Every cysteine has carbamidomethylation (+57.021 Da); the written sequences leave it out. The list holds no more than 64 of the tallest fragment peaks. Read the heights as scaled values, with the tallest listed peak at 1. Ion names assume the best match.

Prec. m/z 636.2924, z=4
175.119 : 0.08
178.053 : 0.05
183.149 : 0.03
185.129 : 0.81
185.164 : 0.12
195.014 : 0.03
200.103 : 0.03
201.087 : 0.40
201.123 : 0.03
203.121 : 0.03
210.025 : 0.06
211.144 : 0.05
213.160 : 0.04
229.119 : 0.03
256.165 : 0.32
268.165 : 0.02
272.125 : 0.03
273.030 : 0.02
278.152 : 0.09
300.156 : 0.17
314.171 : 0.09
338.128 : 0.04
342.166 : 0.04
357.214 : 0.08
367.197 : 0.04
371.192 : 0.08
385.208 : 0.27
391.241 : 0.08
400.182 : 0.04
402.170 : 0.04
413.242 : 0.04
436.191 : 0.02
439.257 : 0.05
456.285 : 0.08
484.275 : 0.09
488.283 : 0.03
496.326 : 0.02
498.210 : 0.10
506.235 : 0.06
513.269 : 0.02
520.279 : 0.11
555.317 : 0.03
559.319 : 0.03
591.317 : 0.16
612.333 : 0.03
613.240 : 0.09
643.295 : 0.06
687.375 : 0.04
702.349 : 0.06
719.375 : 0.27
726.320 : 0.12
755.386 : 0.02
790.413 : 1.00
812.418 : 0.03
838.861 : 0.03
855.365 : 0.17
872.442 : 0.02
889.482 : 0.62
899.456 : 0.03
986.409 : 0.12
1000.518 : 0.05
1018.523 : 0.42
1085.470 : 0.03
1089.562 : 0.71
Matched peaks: 175.119 y1+; 498.210 y3+; 613.240 y4+; 726.320 y5+; 855.365 y6+; 986.409 y7+; 1085.470 y8+; 506.235 b4+; 643.295 b5+; 402.170 b6++
Candidate: YARDHCMAGKGPIVMELDCYR (prob. 0.90)
Mods: only the fixed ones
Monoisotopic mass: 2541.1385 Da
Matched intensity: 11%
Bond coverage: 10 of 20
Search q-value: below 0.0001
Stretches of unproven order: Y1-D4, M7-I13, C19-Y20

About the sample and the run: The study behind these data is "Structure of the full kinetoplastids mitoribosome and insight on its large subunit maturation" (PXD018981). The study covers Leishmania tarentolae and Trypanosoma cruzi cruzi. The proteins underwent trypsin digestion. Spectrometer: Q Exactive.